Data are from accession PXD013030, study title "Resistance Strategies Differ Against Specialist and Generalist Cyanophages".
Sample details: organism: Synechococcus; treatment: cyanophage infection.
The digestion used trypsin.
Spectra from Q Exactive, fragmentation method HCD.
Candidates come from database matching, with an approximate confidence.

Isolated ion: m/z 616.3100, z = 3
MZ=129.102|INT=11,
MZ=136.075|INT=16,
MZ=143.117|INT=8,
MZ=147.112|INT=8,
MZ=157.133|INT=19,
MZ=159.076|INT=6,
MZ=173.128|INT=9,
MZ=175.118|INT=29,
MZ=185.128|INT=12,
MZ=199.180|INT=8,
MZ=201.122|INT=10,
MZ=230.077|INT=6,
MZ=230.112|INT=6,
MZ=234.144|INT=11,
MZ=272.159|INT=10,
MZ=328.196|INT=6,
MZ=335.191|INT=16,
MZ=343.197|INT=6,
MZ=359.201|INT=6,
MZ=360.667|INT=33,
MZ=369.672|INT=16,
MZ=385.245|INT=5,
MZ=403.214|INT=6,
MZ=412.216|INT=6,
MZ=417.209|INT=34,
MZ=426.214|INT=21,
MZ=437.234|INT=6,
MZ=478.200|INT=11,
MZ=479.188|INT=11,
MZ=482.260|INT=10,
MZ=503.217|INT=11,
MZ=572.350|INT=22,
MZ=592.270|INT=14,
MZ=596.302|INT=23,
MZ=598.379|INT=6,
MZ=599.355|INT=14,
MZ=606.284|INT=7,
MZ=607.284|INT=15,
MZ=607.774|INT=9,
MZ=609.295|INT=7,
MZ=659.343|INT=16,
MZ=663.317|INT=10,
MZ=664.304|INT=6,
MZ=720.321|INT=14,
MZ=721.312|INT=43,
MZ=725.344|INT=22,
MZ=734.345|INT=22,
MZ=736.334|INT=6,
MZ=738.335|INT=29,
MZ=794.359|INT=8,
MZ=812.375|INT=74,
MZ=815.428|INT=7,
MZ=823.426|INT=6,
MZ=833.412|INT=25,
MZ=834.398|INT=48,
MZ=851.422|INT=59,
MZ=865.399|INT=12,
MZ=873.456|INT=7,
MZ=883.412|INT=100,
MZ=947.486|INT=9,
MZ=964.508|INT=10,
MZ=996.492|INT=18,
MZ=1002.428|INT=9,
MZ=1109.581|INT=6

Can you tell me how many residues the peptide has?
The peptide has 16 residues.

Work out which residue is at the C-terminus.
Lysine (K).

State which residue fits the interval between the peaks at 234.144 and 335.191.
The spacing comes out at 101.047. That corresponds to threonine (T), residue mass 101.048.

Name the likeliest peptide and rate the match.
  QETHLELIASENFTSK (very high, 99%)

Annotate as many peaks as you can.
y8+ (883.41), y7+ (812.38), b7+ (851.42), b7-NH3+ (834.40), b6-NH3+ (721.31), b7-H2O++ (417.21), b6-H2O++ (360.67), b6+ (738.34), b7-H2O+ (833.41), y5+ (596.30), y6+ (725.34), b7++ (426.21), internal IA-CO (157.13), y9+ (996.49), y3+ (335.19), b6++ (369.67), b6-H2O+ (720.32), b5-NH3+ (592.27), y8-H2O+ (865.40), internal IA (185.13), y1-H2O+ (129.10), b4-NH3+ (479.19), b4-H2O+ (478.20), y2+ (234.14), internal IAS (272.16), y4+ (482.26), b8+ (964.51), b8-NH3+ (947.49), y1+ (147.11), y7-H2O+ (794.36), b5+ (609.30), a2+ (230.11), y10+ (1109.58), internal AS (159.08), a7+ (823.43), internal LIAS (385.25)

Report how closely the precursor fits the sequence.
The expected m/z is 616.3109, making the error -1.5 ppm.

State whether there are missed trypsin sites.
The peptide contains none.